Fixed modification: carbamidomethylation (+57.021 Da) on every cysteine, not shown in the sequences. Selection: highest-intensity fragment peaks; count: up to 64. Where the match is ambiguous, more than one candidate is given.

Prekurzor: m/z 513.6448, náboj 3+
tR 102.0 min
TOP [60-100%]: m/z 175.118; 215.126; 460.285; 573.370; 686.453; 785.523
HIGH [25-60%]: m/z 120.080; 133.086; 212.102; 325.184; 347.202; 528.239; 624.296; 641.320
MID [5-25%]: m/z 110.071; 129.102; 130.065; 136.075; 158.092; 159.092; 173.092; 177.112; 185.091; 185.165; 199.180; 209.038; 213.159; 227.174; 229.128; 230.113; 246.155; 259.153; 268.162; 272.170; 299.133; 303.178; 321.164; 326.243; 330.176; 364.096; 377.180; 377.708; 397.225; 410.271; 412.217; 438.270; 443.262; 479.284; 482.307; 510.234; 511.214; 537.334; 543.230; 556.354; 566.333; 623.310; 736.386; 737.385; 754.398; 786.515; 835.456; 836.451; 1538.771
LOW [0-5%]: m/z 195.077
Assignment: QTSPNLLVILLTAR
Conf.: 99%
PTMs: none
Formula: C69H123N19O20
Bonds covered: 10 of 13
Protein: Sigma-54 dependent transcriptional regulator (NITMOv2_3257, A0A0K2GG98)
Measured neutral mass: 1537.913 Da
Residues whose order the peaks leave open: Q1-T2, S3-N5
Peak labels:
175.118: y1
246.155: y2
347.202: y3
460.285: y4
573.370: y5
686.453: y6
785.523: y7
230.113: b2
528.239: b5
641.320: b6
158.092: y1-NH3
229.128: y2-NH3
330.176: y3-NH3
443.262: y4-NH3
212.102: b2-H2O
299.133: b3-H2O
510.234: b5-H2O
511.214: b5-NH3
623.310: b6-H2O
624.296: b6-NH3
737.385: b7-NH3
835.456: b8-H2O
836.451: b8-NH3
173.092: int. TA
185.091: int. SP
185.165: int. LV-CO
199.180: int. LL-CO
213.159: int. LV
227.174: int. LL
325.184: int. PNL
326.243: int. LLV
412.217: int. SPNL
438.270: int. PNLL
537.334: int. PNLLV

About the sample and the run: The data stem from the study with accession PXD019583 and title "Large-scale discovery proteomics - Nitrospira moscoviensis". The origin of the sample is Nitrospira moscoviensis. The sample: run type: fraction series; strain: M-1; genome: NZ_CP011801.1; material: cells; medium: NOB mineral salts medium with nitrite; setting: membrane bioreactor, steady state; extract: soluble protein fraction, high pH reversed-phase fractionated; fraction: high pH fraction 8. The proteins underwent trypsin digestion. Tandem mass spectra were obtained on Q Exactive.